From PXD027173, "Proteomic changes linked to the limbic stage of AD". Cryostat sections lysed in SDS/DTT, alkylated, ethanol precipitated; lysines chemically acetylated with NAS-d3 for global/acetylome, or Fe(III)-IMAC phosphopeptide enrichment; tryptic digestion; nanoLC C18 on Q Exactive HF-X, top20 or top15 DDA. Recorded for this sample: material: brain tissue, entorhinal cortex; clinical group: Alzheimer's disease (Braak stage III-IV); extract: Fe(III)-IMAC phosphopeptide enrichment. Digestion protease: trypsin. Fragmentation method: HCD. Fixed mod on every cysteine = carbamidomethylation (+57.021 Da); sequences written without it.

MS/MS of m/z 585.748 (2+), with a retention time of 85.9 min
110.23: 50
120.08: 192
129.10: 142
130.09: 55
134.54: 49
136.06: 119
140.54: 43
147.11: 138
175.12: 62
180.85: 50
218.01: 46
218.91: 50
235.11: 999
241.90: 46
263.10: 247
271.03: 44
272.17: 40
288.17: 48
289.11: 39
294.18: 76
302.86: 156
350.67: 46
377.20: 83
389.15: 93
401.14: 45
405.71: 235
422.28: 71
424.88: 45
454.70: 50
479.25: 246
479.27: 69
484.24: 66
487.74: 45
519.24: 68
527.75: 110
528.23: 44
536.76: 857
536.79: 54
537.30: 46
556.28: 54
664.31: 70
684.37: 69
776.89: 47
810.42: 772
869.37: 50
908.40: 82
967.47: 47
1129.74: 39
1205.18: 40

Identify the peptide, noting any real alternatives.
DFGS[Phospho]FDKFK - confident, 99%

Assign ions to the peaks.
235.11 [a2], 536.76 [precursor-H3PO4(2+)], 810.42 [y7-H3PO4], 263.10 [b2], 479.25 [y8-H3PO4(2+)], 405.71 [y7-H3PO4(2+)], 120.08 [immonium F], 129.10 [y1-H2O], 147.11 [y1], 389.15 [b4-H3PO4], 377.20 [y6-H3PO4(2+)], 908.40 [y7], 294.18 [y2], 422.28 [y3], 684.37 [y5], 130.09 [y1-NH3], 454.70 [y7(2+)], 537.30 [y4], 528.23 [y8(2+)]

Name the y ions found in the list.
y1, y2, y3, y4, y5, y7 and y8.

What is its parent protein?
Superoxide dismutase [Mn], mitochondrial (SOD2, P04179), residues 124 to 132.

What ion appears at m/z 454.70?
That peak, m/z 454.70, is y7(2+): the last 7 residues (GSFDKFK), charge 2+.

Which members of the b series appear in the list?
b2.